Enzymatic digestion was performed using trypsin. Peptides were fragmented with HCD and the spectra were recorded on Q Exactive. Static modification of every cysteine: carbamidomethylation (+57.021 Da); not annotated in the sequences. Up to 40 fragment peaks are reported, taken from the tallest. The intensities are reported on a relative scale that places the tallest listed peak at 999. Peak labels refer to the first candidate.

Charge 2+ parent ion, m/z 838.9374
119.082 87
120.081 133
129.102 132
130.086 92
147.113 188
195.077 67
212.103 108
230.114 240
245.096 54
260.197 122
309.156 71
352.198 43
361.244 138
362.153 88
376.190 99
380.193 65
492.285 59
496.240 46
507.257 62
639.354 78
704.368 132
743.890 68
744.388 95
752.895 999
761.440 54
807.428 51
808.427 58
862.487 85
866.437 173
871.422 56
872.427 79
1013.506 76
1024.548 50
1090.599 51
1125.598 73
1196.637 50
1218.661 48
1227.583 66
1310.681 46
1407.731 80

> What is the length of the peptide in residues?
Residues: 16.

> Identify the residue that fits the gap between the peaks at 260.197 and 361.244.
The gap equals 101.047 and corresponds to threonine (T), which has a residue mass of 101.048.

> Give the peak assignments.
147.113: y1; 260.197: y2; 361.244: y3; 492.285: y4; 639.354: y5; 1024.548: y9; 1125.598: y10; 1196.637: y11; 1310.681: y12; 1407.731: y13; 704.368: y13++; 752.895: y14++; 129.102: y1-H2O; 130.086: y1-NH3; 743.890: y14-H2O++; 744.388: y14-NH3++; 212.103: internal PN; 309.156: internal PPN; 380.193: internal PPNA; 120.081: immonium F

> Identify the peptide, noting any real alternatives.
{"ATPPNATNSAIFMTIK": "99%"}
Likely co-fragmented peptide: TQTQQDLTATLDTLK [z=2] - 230.114: b2; 761.440: y7; 862.487: y8; 1090.599: y10; 1218.661: y11